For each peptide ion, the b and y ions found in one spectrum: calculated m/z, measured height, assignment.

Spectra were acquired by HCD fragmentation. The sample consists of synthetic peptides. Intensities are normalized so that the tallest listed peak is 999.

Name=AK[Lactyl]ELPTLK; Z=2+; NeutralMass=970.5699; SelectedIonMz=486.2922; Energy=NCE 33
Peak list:
147.113 288 = y1
260.197 259 = y2
272.160 476 = b2
361.245 88 = y3
401.203 303 = b3
450.774 180 = y7++
458.297 999 = y4
514.287 63 = b4
571.381 345 = y5
700.424 795 = y6
712.388 11 = b6
900.540 89 = y7

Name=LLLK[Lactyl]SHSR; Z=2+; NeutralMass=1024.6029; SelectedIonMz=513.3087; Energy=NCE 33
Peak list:
175.119 113 = y1
227.175 343 = b2
262.151 87 = y2
314.207 54 = b5++
340.259 24 = b3
343.683 93 = y5++
399.210 93 = y3
400.225 346 = y6++
456.767 191 = y7++
486.242 508 = y4
540.376 9 = b4
686.358 620 = y5
799.442 999 = y6
851.499 6 = b7
912.526 152 = y7

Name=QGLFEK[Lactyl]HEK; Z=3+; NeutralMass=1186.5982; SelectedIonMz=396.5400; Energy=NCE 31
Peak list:
147.113 385 = y1
186.087 39 = b2
207.111 84 = y3++
276.155 216 = y2
299.171 14 = b3
307.169 203 = y4++
371.690 219 = y5++
388.203 124 = b6++
413.214 257 = y3
445.224 999 = y6++
501.766 111 = y7++
521.254 90 = b8++
530.277 126 = y8++
613.330 330 = y4
742.373 173 = y5
889.441 150 = y6
1002.525 8 = y7

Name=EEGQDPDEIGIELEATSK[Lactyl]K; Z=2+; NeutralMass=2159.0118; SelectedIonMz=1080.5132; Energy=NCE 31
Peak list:
147.113 121 = y1
259.092 145 = b2
316.114 68 = b3
347.229 198 = y2
434.261 230 = y3
444.173 133 = b4
535.309 175 = y4
559.199 184 = b5
606.346 284 = y5
656.252 7 = b6
735.388 164 = y6
771.279 38 = b7
801.417 113 = y14++
848.472 183 = y7
858.931 28 = y15++
900.322 140 = b8
951.471 24 = y17++
977.515 411 = y8
1007.460 10 = b18++
1013.406 122 = b9
1070.427 23 = b10
1090.599 105 = y9
1147.620 999 = y10
1183.511 22 = b11
1260.705 261 = y11
1312.554 5 = b12
1389.747 88 = y12
1504.774 43 = y13
1601.827 513 = y14
1716.854 52 = y15
1726.765 4 = b16

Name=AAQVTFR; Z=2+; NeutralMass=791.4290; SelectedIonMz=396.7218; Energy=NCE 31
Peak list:
143.081 522 = b2
175.119 357 = y1
271.140 241 = b3
322.187 250 = y2
325.685 64 = y5++
361.203 30 = y6++
370.208 25 = b4
423.235 655 = y3
471.256 14 = b5
522.303 999 = y4
650.362 743 = y5
721.399 73 = y6

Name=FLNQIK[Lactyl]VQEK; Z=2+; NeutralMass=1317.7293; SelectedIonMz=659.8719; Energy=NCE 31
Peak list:
147.113 301 = y1
261.160 353 = b2
276.155 117 = y2
375.203 164 = b3
404.214 114 = y3
408.745 34 = y6++
503.282 330 = y4
529.796 738 = y8++
586.338 15 = y9++
616.345 37 = b5
703.398 501 = y5
816.483 379 = y6
915.530 29 = b7
944.541 122 = y7
1058.584 999 = y8
1171.668 25 = y9

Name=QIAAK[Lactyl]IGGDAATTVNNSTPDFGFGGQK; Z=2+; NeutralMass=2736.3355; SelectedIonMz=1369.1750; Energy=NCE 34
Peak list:
147.113 37 = y1
242.150 146 = b2
313.187 204 = b3
332.193 63 = y3
384.224 248 = b4
389.214 203 = y4
536.283 125 = y5
584.340 196 = b5
593.304 275 = y6
697.424 51 = b6
740.373 350 = y7
855.400 42 = y8
952.452 999 = y9
1053.500 171 = y10
1140.532 163 = y11
1254.575 107 = y12
1368.618 186 = y13
1467.686 47 = y14
1568.734 37 = y15
1669.782 54 = y16
1740.819 32 = y17

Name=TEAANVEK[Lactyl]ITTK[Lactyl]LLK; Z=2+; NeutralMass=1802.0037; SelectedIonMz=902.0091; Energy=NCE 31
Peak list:
147.113 801 = y1
231.098 979 = b2
260.197 115 = y2
302.135 955 = b3
373.172 237 = b4
373.281 27 = y3
458.225 42 = b8++
487.215 215 = b5
573.397 39 = y4
586.283 62 = b6
674.445 24 = y5
715.927 71 = y11++
772.414 78 = b13++
775.492 689 = y6
888.576 172 = y7
915.442 14 = b8
1028.526 51 = b9
1088.693 650 = y8
1217.735 999 = y9
1316.804 257 = y10
1430.846 133 = y11

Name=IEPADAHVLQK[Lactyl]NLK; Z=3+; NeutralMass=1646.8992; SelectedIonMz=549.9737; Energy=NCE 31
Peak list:
147.113 291 = y1
243.134 385 = b2
260.197 53 = y2
351.711 10 = y5++
374.240 999 = y3
408.253 13 = y6++
526.251 10 = b5
526.317 54 = y8++
561.835 124 = y9++
574.356 64 = y4
597.288 110 = b6
619.349 54 = y10++
654.867 111 = y11++
702.414 127 = y5
703.394 651 = y12++
734.347 5 = b7
767.915 9 = y13++
815.499 185 = y6
914.567 139 = y7
1051.626 48 = y8
1122.663 18 = y9
1237.690 18 = y10

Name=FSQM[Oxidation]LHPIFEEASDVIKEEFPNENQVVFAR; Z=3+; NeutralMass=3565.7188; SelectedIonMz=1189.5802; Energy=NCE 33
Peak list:
175.119 426 = y1
246.156 68 = y2
393.224 100 = y3
492.293 90 = y4
510.202 83 = b4
719.420 77 = y6
760.345 214 = b6
853.928 130 = y14++
970.482 96 = b8
1059.514 74 = b18++
1076.548 97 = y9
1117.550 91 = b9
1173.601 999 = y10
1320.670 348 = y11
1404.198 256 = y24++
1449.712 227 = y12
1472.727 137 = y25++
1578.755 316 = y13
1706.850 165 = y14
1747.800 108 = b15

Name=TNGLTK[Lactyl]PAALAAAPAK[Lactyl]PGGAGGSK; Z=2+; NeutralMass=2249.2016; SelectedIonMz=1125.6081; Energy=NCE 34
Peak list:
216.098 52 = b2
273.119 132 = b3
291.166 51 = y3
348.188 58 = y4
386.203 70 = b4
419.225 38 = y5
476.246 58 = y6
533.268 45 = y7
630.321 999 = y8
687.367 37 = b6
830.437 119 = y9
980.529 41 = b21++
998.527 585 = y11
1069.564 157 = y12
1140.601 90 = y13
1211.638 101 = y14
1324.722 43 = y15
1395.759 37 = y16
1563.849 246 = y18

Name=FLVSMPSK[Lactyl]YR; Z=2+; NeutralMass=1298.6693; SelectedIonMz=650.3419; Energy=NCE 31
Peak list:
175.119 330 = y1
261.160 980 = b2
338.182 56 = y2
360.228 115 = b3
361.695 111 = y5++
427.215 121 = y6++
447.260 70 = b4
470.731 6 = y7++
538.298 39 = y3
625.330 101 = y4
675.353 19 = b6
722.383 999 = y5
853.424 174 = y6
940.456 887 = y7
1039.524 537 = y8
1152.608 8 = y9

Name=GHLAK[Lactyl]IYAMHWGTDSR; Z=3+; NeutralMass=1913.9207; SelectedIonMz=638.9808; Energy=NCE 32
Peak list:
175.119 105 = y1
195.088 999 = b2
262.151 785 = y2
268.127 15 = y5++
290.166 80 = b5++
308.172 380 = b3
346.708 15 = b6++
361.167 22 = y6++
377.178 37 = y3
379.209 99 = b4
428.240 41 = b7++
429.696 137 = y7++
463.758 8 = b8++
478.226 50 = y4
495.217 34 = y8++
530.735 40 = y9++
535.247 228 = y5
579.325 157 = b5
597.808 34 = b10++
612.267 70 = y10++
668.809 46 = y11++
690.848 5 = b11++
692.409 59 = b6
719.358 5 = b12++
721.326 346 = y6
768.867 102 = y12++
769.882 23 = b13++
804.385 155 = y13++
827.396 47 = b14++
855.472 33 = b7
858.385 182 = y7
860.927 133 = y14++
926.509 100 = b8
989.426 71 = y8
1057.550 85 = b9
1060.463 78 = y9
1194.609 9 = b10
1223.526 166 = y10
1336.610 60 = y11
1538.757 4 = b13
1607.763 4 = y13